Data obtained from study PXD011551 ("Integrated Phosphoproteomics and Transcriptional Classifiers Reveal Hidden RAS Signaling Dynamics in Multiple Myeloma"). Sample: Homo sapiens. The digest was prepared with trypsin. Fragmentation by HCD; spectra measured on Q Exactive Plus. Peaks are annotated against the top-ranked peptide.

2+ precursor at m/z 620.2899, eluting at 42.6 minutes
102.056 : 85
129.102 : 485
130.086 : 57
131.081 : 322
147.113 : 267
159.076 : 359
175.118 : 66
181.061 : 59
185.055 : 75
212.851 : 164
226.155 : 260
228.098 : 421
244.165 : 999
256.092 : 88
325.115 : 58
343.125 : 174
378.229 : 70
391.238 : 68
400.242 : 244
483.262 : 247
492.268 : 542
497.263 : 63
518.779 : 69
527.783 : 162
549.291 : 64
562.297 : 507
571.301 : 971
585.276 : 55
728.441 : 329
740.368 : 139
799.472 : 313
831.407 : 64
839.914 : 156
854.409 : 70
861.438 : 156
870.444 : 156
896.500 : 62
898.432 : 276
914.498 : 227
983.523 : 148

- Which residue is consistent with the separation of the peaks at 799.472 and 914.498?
  The gap amounts to 115.026; the matching residue is aspartate (D) at residue mass 115.027.

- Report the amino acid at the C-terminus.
  Lysine, written K.

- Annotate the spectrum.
  - 147.113: y1+
- 244.165: y2+
- 728.441: y7+
- 799.472: y8+
- 400.242: y8++
- 914.498: y9+
- 159.076: b2+
- 129.102: y1-H2O+
- 130.086: y1-NH3+
- 226.155: y2-H2O+
- 391.238: y8-H2O++
- 896.500: y9-H2O+
- 983.523: y10-H3PO4+
- 492.268: y10-H3PO4++
- 527.783: y11-H3PO4++
- 228.098: b3-H3PO4+
- 343.125: b4-H3PO4+
- 740.368: b8-H3PO4+
- 898.432: b10-H3PO4+
- 131.081: a2+
- 571.301: precursor-H3PO4++

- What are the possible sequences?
  SAS[+79.9663]DAGIRGTPK (0.99)

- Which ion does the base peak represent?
  m/z 244.165 represents y2+, namely the last 2 residues (PK), charge 1+.

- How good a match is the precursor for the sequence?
  The theoretical m/z is 620.2901, which gives an error of -0.3 ppm.

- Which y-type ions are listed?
  y1, y2, y7, y8 and y9.

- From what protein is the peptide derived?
  SH3 and PX domain-containing protein 2A (SH3PXD2A, Q5TCZ1), residues 722 to 733.